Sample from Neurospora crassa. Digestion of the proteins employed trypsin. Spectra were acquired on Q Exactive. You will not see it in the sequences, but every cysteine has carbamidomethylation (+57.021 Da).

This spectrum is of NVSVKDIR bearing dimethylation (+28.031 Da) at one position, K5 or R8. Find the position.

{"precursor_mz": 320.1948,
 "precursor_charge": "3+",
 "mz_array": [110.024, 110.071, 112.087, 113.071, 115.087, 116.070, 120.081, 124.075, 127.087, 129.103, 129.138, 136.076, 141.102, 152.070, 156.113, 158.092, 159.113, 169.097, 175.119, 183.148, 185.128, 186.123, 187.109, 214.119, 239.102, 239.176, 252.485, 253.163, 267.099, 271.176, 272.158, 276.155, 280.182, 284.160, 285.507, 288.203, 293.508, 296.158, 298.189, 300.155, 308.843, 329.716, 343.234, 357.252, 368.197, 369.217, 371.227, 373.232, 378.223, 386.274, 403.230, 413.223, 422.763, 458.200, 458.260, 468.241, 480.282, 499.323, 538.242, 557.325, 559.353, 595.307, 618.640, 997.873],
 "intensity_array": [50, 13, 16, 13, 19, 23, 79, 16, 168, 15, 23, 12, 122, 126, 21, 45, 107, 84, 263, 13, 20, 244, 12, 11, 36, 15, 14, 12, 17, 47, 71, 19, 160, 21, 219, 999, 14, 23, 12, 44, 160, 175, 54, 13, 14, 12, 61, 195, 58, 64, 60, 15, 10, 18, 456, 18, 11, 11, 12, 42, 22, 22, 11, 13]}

site: K5 | peptide: NVSVK(me2)DIR. When tested against y1 at 175.119, y2 at 288.203 and y3 at 403.230, the placement at K5 holds and the placement at R8 does not.

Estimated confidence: strong, 90%
Ions assigned: 175.119 = y1; 288.203 = y2; 403.230 = y3; 559.353 = y4; 280.182 = y4 2+; 329.716 = y5 2+; 373.232 = y6 2+; 422.763 = y7 2+; 214.119 = b2; 158.092 = y1-NH3; 271.176 = y2-NH3; 186.123 = a2; 159.113 = internal-VS-CO; 169.097 = internal-VS-H2O; 187.109 = internal-VS; 272.158 = internal-K(me2)D; 343.234 = internal-SVK(me2); 371.227 = internal-VK(me2)D; 458.260 = internal-SVK(me2)D; 112.087 = imm R-NH3